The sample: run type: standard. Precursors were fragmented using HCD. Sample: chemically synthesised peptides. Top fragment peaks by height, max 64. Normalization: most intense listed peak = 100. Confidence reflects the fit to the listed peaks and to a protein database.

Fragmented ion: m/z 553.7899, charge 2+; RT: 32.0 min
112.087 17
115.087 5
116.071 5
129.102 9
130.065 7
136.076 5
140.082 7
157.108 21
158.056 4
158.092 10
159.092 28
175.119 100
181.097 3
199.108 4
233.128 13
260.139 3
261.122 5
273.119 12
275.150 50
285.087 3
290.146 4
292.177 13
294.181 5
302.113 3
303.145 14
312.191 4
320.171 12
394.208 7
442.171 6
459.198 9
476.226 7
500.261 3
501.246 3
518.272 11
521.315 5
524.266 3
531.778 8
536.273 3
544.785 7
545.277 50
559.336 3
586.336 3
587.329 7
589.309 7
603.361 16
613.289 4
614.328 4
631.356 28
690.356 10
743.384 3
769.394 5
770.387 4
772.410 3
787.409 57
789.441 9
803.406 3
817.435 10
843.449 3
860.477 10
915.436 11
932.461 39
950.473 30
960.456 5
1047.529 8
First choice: RYPTLWDR (high)
Modified residues: none | Formula: C51H75N15O13 | Precursor error: -1.5 ppm | Explained intensity: 78% | Cleavages seen: 7 of 7
Peak identities:
  175.119 y1 +R
  290.146 y2 +D
  476.226 y3 +W
  589.309 y4 +L
  690.356 y5 +T
  787.409 y6 +P
  394.208 y6^2
  950.473 y7 +Y
  320.171 b2 +RY
  518.272 b4 +PT
  631.356 b5 +L
  817.435 b6 +W
  932.461 b7 +D
  157.108 y1-H2O
  158.092 y1-NH3
  273.119 y2-NH3
  459.198 y3-NH3
  769.394 y6-H2O
  770.387 y6-NH3
  303.145 b2-NH3
  500.261 b4-H2O
  501.246 b4-NH3
  614.328 b5-NH3
  915.436 b7-NH3
  292.177 a2
  603.361 a5
  789.441 a6
  544.785 p-H2O^2
  545.277 p-NH3^2
  181.097 internal PT-H2O
  199.108 internal PT
  233.128 internal YP-CO
  261.122 internal YP
  294.181 internal PTL-H2O
  302.113 internal WD
  312.191 internal PTL
  112.087 imm(R-NH3)
  136.076 imm(Y)
  159.092 imm(W)